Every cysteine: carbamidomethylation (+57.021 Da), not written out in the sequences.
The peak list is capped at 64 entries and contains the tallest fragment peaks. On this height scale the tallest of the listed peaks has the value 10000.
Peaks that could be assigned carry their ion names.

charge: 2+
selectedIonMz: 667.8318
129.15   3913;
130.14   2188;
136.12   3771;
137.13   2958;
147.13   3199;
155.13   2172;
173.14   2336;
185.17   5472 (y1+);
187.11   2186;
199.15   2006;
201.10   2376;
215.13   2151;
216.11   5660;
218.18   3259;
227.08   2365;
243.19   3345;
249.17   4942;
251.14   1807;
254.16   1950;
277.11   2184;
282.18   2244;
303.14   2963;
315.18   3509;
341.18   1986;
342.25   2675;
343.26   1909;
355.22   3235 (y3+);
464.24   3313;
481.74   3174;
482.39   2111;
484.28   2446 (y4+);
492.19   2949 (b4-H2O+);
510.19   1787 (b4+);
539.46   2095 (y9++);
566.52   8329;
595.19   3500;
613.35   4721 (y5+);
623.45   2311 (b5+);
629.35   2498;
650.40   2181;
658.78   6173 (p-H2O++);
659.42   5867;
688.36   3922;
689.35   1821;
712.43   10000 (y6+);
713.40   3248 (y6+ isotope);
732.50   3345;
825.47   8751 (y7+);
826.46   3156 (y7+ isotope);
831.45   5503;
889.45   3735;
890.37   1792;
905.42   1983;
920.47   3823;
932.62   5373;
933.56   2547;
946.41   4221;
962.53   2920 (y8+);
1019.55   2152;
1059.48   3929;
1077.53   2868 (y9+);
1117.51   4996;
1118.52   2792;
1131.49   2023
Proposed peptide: EQDHLVEEVAR[+10.0083] (0.99)
Modified residues: a heavy SILAC label on R11
Elemental formula: C49[13C]6H89N13[15N]4O21
Calculated monoisotopic mass: 1333.6502 Da
Precursor error: -0.8 ppm
Intensity explained: 29%
Bonds covered: 8 of 10
From protein: HAUS augmin-like complex subunit 6 (HAUS6, Q7Z4H7)
Position in protein: 536-546
Organism: Homo sapiens

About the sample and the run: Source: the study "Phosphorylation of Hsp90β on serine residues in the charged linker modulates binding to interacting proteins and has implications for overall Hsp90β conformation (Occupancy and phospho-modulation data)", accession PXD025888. The material is from Homo sapiens. The mass spectrometer used for acquisition was Orbitrap Fusion. Expect fragment mass errors of up to 0.5 m/z.